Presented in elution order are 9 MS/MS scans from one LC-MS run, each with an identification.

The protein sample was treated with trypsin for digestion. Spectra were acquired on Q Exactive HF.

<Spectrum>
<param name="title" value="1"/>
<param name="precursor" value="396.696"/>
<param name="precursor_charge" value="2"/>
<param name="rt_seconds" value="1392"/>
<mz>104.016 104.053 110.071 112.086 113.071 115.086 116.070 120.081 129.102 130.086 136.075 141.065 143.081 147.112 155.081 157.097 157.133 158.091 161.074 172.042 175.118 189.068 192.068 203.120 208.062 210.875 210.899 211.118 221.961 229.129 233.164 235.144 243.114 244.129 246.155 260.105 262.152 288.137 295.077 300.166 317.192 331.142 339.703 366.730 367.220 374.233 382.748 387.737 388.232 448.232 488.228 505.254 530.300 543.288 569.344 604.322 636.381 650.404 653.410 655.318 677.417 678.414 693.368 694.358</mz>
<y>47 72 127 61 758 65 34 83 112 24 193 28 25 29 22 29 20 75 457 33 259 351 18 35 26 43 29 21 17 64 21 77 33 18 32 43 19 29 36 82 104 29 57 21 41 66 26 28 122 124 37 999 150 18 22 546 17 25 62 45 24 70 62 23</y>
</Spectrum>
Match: GMVGMAAR
P(correct): 99%
Modifications: none
Intensity explained: 57%
Labelled peaks: immonium M (104.053), immonium R-NH3 (112.086), int(AA-CO) (115.086), int(VG-CO) (129.102), int(AA) (143.081), int(VG) (157.097), y1-NH3 (158.091), a2 (161.074), y1 (175.118), b2 (189.068), y2-NH3 (229.129), y2 (246.155), int(GMA) (260.105), b3 (288.137), y3-NH3 (300.166), y3 (317.192), int(GMAA) (331.142), y4 (448.232), y5-NH3 (488.228), y5 (505.254), y6 (604.322)

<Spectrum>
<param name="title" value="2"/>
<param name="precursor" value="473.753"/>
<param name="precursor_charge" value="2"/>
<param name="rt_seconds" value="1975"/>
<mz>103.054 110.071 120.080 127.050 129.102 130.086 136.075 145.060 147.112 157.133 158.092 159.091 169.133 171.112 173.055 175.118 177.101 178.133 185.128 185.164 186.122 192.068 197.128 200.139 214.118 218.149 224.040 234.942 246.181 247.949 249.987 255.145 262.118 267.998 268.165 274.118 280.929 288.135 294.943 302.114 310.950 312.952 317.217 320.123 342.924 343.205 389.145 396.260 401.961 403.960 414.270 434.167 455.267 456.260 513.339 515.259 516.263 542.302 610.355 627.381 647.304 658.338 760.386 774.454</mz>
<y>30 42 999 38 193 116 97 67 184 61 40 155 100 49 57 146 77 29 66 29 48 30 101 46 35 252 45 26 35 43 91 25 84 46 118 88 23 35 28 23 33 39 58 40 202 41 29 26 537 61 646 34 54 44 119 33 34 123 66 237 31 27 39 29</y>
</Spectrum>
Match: DGFNVPVAK
P(correct): 99%
Modifications: none
Intensity explained: 58%
Labelled peaks: immonium F (120.080), y1-H2O (129.102), y1-NH3 (130.086), a2 (145.060), y1 (147.112), int(VP-CO) (169.133), int(VA) (171.112), b2 (173.055), int(NV-CO) (186.122), int(VP) (197.128), y2-H2O (200.139), int(NV) (214.118), y2 (218.149), int(FN) (262.118), int(PVA) (268.165), b3-H2O (302.114), y3 (317.217), b3 (320.123), y4-H2O (396.260), y4 (414.270), b4 (434.167), y5 (513.339), y6-NH3 (610.355), y6 (627.381), y7 (774.454)

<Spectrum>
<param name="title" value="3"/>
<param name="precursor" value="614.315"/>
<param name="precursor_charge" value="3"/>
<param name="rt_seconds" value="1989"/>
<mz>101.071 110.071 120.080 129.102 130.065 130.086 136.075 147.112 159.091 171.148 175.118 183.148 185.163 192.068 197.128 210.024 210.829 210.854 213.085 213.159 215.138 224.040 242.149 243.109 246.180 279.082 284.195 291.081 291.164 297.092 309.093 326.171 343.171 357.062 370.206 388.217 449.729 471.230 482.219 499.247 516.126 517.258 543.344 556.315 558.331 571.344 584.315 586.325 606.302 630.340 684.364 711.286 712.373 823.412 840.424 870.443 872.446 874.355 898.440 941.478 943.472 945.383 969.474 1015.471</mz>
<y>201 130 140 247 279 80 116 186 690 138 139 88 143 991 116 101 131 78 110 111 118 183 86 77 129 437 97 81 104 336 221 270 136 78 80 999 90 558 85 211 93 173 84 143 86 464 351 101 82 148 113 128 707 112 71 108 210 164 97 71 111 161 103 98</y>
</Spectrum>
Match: RADQIQWANQIEPGSK
P(correct): 99%
Modifications: none
Intensity explained: 47%
Labelled peaks: immonium Q (101.071), y1-H2O (129.102), y1-NH3 (130.086), y1 (147.112), immonium W (159.091), int(QI) (242.149), int(NQ) (243.109), y3 (291.164), b3 (343.171), y4-H2O (370.206), y4 (388.217), b7++ (449.729), b4 (471.230), y5-H2O (499.247), y5 (517.258), a5 (556.315), b5 (584.315), b10++ (606.302), y6 (630.340), b6 (712.373), y8 (872.446), b7 (898.440), y9 (943.472), b8 (969.474)
Further peaks fit a co-eluting peptide: LGLAYGGDGYDK (2+, m/z 614.80): b3 (284.195), y4 (482.219), y7 (711.286), y8 (874.355)

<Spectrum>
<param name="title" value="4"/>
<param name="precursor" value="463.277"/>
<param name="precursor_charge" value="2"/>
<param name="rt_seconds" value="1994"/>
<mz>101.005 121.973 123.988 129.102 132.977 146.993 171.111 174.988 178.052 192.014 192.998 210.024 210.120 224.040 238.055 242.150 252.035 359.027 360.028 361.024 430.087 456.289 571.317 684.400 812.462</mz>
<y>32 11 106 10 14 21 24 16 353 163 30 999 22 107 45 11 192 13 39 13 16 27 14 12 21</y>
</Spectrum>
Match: IGALDAPLR
P(correct): 90%
Modifications: none
Intensity explained: 5%
Labelled peaks: b2 (171.111), b3 (242.150), y4 (456.289), y5 (571.317), y6 (684.400), y8 (812.462)

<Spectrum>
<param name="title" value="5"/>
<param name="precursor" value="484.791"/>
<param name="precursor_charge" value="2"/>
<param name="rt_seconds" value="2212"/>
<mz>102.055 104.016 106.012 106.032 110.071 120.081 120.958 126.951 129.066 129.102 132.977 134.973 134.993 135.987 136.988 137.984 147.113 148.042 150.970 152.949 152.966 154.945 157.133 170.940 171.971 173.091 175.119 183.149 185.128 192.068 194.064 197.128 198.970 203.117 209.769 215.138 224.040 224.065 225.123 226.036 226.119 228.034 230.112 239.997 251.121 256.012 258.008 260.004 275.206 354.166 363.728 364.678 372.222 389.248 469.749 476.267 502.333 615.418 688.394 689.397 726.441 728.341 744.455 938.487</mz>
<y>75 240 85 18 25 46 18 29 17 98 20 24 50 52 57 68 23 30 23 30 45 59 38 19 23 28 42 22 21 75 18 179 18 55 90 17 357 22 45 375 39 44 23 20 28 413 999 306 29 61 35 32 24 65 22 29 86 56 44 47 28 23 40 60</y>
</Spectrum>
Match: [Gln->pyro-Glu]-QIELLNKK
P(correct): 90%
Modifications: cyclisation to pyroglutamate on the N-terminus
Intensity explained: 16%
Labelled peaks: immonium E (102.055), y1-H2O (129.102), y1 (147.113), a2 (197.128), b2 (225.123), y2 (275.206), b3 (354.166), y6-H2O++ (363.728), y3-NH3 (372.222), y3 (389.248), y4 (502.333), y5 (615.418), y6-H2O (726.441), y6 (744.455)

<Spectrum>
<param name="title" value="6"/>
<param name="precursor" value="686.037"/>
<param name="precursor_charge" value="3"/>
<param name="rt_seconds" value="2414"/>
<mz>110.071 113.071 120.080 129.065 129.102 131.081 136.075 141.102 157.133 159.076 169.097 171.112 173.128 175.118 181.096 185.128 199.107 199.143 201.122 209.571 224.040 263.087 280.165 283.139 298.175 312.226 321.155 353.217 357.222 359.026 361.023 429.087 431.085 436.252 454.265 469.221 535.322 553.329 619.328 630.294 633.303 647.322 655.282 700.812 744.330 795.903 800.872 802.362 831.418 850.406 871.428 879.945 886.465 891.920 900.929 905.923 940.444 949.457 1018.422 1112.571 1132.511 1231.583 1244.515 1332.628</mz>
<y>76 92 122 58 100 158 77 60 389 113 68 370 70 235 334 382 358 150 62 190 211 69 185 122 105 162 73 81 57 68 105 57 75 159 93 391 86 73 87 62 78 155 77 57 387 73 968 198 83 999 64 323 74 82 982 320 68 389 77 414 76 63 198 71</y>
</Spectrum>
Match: AIIPANINHPEAEPMIIGR
P(correct): 90%
Modifications: none
Intensity explained: 17%
Labelled peaks: immonium H (110.071), a2 (157.133), y1 (175.118), b2 (185.128), y14++ (795.903), y15++ (831.418), y16-NH3++ (871.428), y16++ (879.945), y10 (1112.571)
Further peaks fit a co-eluting peptide: GTPTVISRPESEFADMYR (3+, m/z 686.00): b2 (159.076), y3 (469.221), y5 (655.282), y8 (1018.422), y10 (1244.515)

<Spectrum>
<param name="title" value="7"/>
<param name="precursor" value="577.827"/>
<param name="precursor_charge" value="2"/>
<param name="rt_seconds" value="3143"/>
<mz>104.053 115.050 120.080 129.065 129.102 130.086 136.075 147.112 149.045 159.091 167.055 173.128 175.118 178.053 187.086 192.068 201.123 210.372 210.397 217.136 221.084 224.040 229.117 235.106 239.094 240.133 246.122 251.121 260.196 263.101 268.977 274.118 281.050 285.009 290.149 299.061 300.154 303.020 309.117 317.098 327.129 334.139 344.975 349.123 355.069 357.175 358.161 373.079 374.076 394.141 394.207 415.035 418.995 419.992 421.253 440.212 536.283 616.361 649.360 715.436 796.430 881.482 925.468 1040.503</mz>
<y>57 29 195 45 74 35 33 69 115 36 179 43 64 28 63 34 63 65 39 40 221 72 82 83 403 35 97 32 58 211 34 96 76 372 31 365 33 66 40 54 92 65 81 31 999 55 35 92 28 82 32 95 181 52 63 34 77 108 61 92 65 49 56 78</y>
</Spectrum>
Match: [Gln->pyro-Glu]-QQSLVEQVLK
P(correct): 90%
Modifications: cyclisation to pyroglutamate on the N-terminus
Intensity explained: 9%
Labelled peaks: y1-H2O (129.102), y1-NH3 (130.086), y1 (147.112), y2 (260.196), b3-H2O (309.117), b3 (327.129), b4 (440.212), y5 (616.361), y6 (715.436)

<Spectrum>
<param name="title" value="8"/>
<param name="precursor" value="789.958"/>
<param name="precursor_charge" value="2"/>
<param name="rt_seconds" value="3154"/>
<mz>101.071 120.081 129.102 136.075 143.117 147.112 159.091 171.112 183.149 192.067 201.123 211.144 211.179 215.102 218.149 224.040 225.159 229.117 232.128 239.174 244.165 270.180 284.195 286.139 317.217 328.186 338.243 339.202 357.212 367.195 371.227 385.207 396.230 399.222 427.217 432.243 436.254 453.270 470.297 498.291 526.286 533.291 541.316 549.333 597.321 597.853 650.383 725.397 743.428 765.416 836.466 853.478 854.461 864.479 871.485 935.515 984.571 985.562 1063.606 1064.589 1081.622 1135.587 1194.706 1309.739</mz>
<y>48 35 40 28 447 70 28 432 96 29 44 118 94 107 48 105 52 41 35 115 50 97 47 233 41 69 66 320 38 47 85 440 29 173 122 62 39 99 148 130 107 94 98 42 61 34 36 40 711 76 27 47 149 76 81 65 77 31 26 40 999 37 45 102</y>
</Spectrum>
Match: GIVDLPLQPLTDVAK
P(correct): 99%
Modifications: none
Intensity explained: 80%
Labelled peaks: immonium Q (101.071), y1-H2O (129.102), a2 (143.117), y1 (147.112), b2 (171.112), int(LP-CO) (183.149), y2-NH3 (201.123), int(LP) (211.144), int(VD) (215.102), y2 (218.149), int(DL) (229.117), b3 (270.180), int(DVA) (286.139), y3 (317.217), int(IVD) (328.186), int(PLQ) (339.202), a4 (357.212), b4-H2O (367.195), b4 (385.207), int(PLTD) (427.217), y4 (432.243), int(PLQP) (436.254), a5 (470.297), b5 (498.291), int(PLTDV) (526.286), y5 (533.291), y10++ (541.316), int(PLTDVA) (597.321), y11++ (597.853), int(PLQPLT) (650.383), y7 (743.428), y8-H2O (853.478), y8-NH3 (854.461), y8 (871.485), y9 (984.571), y10-H2O (1063.606), y10-NH3 (1064.589), y10 (1081.622), y11 (1194.706), y12 (1309.739)

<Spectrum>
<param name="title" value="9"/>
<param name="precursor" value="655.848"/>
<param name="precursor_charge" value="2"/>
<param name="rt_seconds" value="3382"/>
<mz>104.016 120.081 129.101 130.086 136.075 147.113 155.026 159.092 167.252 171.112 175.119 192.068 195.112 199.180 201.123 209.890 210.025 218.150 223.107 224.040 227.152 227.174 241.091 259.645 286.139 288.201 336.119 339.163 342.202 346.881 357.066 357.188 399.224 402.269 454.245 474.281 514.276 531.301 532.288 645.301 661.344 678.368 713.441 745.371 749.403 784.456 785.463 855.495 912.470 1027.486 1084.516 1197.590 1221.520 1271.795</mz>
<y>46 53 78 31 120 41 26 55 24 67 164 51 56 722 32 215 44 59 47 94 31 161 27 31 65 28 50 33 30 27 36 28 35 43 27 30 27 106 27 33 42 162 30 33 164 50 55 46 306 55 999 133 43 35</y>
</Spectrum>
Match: IIGDYAFGWLR
P(correct): 99%
Modifications: none
Intensity explained: 71%
Labelled peaks: immonium F (120.081), immonium Y (136.075), immonium W (159.092), int(IG) (171.112), y1 (175.119), a2 (199.180), b2 (227.174), int(IGD) (286.139), y2 (288.201), int(GDY) (336.119), int(GWL) (357.188), b4 (399.224), y3 (474.281), y4-NH3 (514.276), y4 (531.301), y5-NH3 (661.344), y5 (678.368), y6 (749.403), y7 (912.470), y8 (1027.486), y9 (1084.516), y10 (1197.590)